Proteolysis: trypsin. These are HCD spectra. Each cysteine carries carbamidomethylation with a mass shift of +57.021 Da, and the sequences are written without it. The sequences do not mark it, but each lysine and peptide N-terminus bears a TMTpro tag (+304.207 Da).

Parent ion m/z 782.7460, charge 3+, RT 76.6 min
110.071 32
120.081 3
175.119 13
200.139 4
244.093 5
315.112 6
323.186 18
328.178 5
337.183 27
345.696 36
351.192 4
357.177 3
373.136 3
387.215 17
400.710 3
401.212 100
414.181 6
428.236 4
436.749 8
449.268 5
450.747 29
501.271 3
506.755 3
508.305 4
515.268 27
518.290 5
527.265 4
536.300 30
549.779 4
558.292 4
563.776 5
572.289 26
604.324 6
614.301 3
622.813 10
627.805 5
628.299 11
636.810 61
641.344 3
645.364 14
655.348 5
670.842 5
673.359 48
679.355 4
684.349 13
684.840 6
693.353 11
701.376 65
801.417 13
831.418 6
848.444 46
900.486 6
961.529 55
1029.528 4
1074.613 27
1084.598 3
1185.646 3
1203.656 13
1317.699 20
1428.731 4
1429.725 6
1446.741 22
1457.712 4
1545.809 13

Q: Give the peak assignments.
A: {"y1 +R": 175.119, "y5": 604.324, "y6 +P": 701.376, "y6 2+": 351.192, "y7 +F": 848.444, "y8 +L": 961.529, "y9 +I": 1074.613, "y10 +E": 1203.656, "y11 +N": 1317.699, "y12 +E": 1446.741, "y13 +V": 1545.809, "b2 +GS": 449.268, "b3 +S": 536.300, "b4 +H": 673.359, "b4 2+": 337.183, "b5 +Q": 801.417, "b5 2+": 401.212, "b6 +V": 900.486, "b6 2+": 450.747, "b7 +E": 1029.528, "b7 2+": 515.268, "b8 2+ +N": 572.289, "b9 2+ +E": 636.810, "b10 2+ +I": 693.353, "y6-NH3": 684.349, "y7-NH3": 831.418, "y10-H2O": 1185.646, "y12-H2O": 1428.731, "y12-NH3": 1429.725, "b3-H2O": 518.290, "b4-H2O": 655.348, "b4-H2O 2+": 328.178, "b7-NH3 2+": 506.755, "b8-NH3 2+": 563.776, "b9-H2O 2+": 627.805, "b9-NH3 2+": 628.299, "b10-NH3 2+": 684.840, "a3": 508.305, "a4": 645.364, "internal-EN": 244.093, "internal-PGC": 315.112, "internal-QVE": 357.177, "internal-ENE": 373.136, "internal-PGCV": 414.181, "internal-PGCVL": 527.265, "immonium H": 110.071, "immonium F": 120.081}

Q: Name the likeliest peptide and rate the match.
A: GSSHQVENEILFPGCVLR (secure)